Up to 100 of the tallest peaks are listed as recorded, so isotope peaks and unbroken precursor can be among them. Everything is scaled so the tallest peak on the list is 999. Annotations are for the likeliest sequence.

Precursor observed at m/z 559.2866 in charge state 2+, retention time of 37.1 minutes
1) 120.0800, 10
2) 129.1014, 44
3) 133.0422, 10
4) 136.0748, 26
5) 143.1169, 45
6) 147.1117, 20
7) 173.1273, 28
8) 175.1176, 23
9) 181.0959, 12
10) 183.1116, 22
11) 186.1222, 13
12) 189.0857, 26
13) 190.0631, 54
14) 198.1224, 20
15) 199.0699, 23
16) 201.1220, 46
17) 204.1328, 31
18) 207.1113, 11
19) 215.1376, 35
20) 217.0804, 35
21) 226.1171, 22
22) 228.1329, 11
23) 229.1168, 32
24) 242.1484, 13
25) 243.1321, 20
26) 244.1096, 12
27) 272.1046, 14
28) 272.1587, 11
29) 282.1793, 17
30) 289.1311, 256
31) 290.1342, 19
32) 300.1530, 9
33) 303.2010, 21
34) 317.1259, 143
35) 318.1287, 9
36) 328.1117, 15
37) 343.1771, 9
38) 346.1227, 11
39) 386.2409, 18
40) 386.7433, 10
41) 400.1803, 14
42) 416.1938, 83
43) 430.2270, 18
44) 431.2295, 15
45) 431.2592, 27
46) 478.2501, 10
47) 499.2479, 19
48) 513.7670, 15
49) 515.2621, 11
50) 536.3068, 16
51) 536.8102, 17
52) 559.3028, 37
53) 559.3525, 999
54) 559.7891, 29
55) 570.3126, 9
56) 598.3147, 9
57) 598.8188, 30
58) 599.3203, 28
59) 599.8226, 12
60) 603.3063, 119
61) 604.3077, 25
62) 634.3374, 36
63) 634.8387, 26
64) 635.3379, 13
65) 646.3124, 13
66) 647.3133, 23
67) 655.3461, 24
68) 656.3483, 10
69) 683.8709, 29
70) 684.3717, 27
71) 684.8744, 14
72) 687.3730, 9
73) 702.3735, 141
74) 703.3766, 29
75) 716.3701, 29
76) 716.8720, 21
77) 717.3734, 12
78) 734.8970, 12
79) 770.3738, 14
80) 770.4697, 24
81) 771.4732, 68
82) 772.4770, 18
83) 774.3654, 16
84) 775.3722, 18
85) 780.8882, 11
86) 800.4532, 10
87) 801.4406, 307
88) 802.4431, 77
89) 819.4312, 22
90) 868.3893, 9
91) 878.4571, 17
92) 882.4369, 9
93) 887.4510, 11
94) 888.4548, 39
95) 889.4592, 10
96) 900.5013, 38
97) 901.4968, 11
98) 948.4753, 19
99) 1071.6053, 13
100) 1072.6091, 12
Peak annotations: 129.1014 -> y1-H2O, 133.0422 -> imm. C(cam), 147.1117 -> y1, 186.1222 -> y2-H2O, 190.0631 -> a1, 204.1328 -> y2, 228.1329 -> internal GAV, 289.1311 -> a2, 290.1342 -> a2 M+1, 303.2010 -> y3, 317.1259 -> b2, 318.1287 -> b2 M+1, 343.1771 -> y8-NH3^2, 416.1938 -> b3, 431.2592 -> y5, 515.2621 -> b4, 603.3063 -> y7, 604.3077 -> y7 M+1, 702.3735 -> y8, 703.3766 -> y8 M+1, 801.4406 -> y9, 802.4431 -> y9 M+1, 900.5013 -> y10, 901.4968 -> y10 M+1
Peptide matches:
1. [+57.0215]-C[+57.0215]VVVGDGAVGK - 75%

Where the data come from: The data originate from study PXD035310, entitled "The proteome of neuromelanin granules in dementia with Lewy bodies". Biological source: Homo sapiens. Cleavage enzyme: trypsin. Spectra were acquired by HCD fragmentation; the instrument was Orbitrap Fusion Lumos.